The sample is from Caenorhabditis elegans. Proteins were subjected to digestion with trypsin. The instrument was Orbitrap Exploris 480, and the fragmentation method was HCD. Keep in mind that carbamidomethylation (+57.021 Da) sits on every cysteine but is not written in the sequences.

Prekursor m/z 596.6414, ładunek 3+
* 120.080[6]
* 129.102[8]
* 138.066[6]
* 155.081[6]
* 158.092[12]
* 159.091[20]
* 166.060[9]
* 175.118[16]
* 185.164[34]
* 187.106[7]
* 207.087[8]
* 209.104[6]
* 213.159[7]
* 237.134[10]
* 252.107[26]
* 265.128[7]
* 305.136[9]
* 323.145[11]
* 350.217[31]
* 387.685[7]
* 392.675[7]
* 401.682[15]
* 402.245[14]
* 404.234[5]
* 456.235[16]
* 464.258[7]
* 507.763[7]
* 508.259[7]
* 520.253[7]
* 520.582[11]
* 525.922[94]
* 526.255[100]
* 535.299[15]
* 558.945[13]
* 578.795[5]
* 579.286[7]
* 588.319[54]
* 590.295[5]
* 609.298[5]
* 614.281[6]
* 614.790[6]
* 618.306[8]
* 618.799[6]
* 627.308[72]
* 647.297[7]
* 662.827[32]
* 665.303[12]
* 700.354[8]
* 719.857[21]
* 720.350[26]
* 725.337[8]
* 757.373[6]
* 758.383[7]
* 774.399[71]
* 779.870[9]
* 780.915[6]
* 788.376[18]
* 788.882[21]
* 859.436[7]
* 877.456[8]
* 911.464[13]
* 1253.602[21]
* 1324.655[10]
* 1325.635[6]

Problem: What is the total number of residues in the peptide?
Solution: Residue count: 15.

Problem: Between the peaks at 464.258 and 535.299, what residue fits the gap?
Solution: Spacing 71.041 -> alanine (A), residue mass 71.037.

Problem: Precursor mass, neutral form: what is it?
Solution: 1786.902 Da, the result of (m/z minus 1.00728) times 3.

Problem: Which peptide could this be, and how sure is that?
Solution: IVHNAPGSTHWWLNR
Estimated confidence: very strong

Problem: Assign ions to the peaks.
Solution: 175.118 -> y1, 402.245 -> y3, 588.319 -> y4, 774.399 -> y5, 911.464 -> y6, 456.235 -> y6++, 578.795 -> y9++, 1253.602 -> y10, 627.308 -> y10++, 1324.655 -> y11, 662.827 -> y11++, 719.857 -> y12++, 788.376 -> y13++, 525.922 -> y13+++, 558.945 -> y14+++, 213.159 -> b2, 350.217 -> b3, 464.258 -> b4, 535.299 -> b5, 877.456 -> b9, 507.763 -> b10++, 158.092 -> y1-NH3, 757.373 -> y5-NH3, 618.306 -> y10-H2O++, 618.799 -> y10-NH3++, 779.870 -> y13-NH3++, 758.383 -> b8-H2O, 859.436 -> b9-H2O, 185.164 -> a2, 155.081 -> internal-PG, 237.134 -> internal-VH, 252.107 -> internal-HN, 323.145 -> internal-HNA, 159.091 -> imm W, 526.255 -> y13+++ isotope, 788.882 -> y13++ isotope